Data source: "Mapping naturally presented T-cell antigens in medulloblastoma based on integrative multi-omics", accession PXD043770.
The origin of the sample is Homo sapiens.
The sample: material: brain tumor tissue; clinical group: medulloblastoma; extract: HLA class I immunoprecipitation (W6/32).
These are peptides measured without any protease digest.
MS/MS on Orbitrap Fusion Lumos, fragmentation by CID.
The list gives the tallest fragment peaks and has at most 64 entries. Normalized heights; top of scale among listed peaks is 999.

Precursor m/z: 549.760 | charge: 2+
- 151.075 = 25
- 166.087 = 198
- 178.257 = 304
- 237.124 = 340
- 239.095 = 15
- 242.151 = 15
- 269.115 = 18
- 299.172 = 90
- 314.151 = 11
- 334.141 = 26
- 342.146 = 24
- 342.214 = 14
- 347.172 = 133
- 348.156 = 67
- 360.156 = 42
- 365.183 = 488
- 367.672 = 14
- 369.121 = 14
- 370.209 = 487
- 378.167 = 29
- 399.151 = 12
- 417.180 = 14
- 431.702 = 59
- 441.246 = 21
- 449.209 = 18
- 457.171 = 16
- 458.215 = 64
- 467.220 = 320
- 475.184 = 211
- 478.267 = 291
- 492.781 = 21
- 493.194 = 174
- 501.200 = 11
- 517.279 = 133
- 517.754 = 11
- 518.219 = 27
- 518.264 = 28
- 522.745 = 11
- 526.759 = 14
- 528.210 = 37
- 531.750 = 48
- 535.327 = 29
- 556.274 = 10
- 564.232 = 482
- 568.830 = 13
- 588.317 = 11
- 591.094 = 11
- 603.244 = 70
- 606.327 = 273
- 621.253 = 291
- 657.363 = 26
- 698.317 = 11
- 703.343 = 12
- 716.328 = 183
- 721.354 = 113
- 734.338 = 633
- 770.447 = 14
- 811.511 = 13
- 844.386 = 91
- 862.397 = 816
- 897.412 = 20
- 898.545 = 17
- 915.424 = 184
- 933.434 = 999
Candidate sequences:
1. ETFDAGLQAF (0.99)
Mods: none
Cleavages seen: 7 of 9
Protein match: Spectrin alpha chain, non-erythrocytic 1 (SPTAN1, Q13813)
Residues: 2019-2028
Species: Homo sapiens
Observed mass: 1097.505 Da
Order not shown by the fragments: E1-F3
Matched peaks:
166.087  y1
237.124  y2
242.151  int(LQ)
299.172  int(GLQ)
334.141  int(FDA)
347.172  y3-H2O
348.156  y3-NH3
360.156  b3-H2O
365.183  y3
370.209  int(AGLQ)
378.167  b3
475.184  b4-H2O
478.267  y4
493.194  b4
518.264  y5-NH3
564.232  b5
603.244  b6-H2O
606.327  y6
621.253  b6
703.343  y7-H2O
716.328  b7-H2O
721.354  y7
734.338  b7
844.386  b8-H2O
862.397  b8
915.424  b9-H2O
933.434  b9